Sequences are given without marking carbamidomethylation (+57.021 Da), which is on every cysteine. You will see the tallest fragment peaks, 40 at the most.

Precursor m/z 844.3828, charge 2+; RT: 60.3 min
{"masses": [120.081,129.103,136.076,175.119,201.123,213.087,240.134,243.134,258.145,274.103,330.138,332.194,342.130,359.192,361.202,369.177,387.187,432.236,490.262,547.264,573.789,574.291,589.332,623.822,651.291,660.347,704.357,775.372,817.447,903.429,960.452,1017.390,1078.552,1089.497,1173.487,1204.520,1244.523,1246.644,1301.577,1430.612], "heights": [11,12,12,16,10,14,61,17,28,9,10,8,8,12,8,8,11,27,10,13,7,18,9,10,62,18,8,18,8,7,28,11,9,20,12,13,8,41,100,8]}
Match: GSIEPDEGQDLDAWR (99%)
Formula: C71H106N20O28
Theoretical neutral mass: 1686.7485 Da
Share of listed intensity explained: 70%
Cleavages seen: 12 of 14
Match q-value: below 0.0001
Source protein: Plastid lipid-associated protein/fibrillin conserved domain-containing protein (Esi_0033_0059, D7FXJ9)
Protein positions: 204-218
Taxon: Ectocarpus siliculosus
Stretches of unproven order: G1-I3
Marked peaks:
y1: 175.119
int. SI: 201.123
int. PD: 213.087
b3-18: 240.134
int. IE: 243.134
b3: 258.145
int. EPD: 342.130
a4: 359.192
y2: 361.202
b4-18: 369.177
b4: 387.187
y3: 432.236
y4: 547.264
y11^2: 651.291
y5: 660.347
y6: 775.372
y7: 903.429
y8: 960.452
y9: 1089.497
y10: 1204.520
y11: 1301.577
y12: 1430.612

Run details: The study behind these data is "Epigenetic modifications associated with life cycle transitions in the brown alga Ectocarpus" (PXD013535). The sample was prepared from Ectocarpus siliculosus. Sample details: strain: Ec32; material: histones from isolated nuclei; extract: acid-extracted histones, SDS-PAGE gel band, protease digest. The protein sample was treated with trypsin for digestion. For these measurements the instrument was Q Exactive HF-X and fragmentation was done by HCD.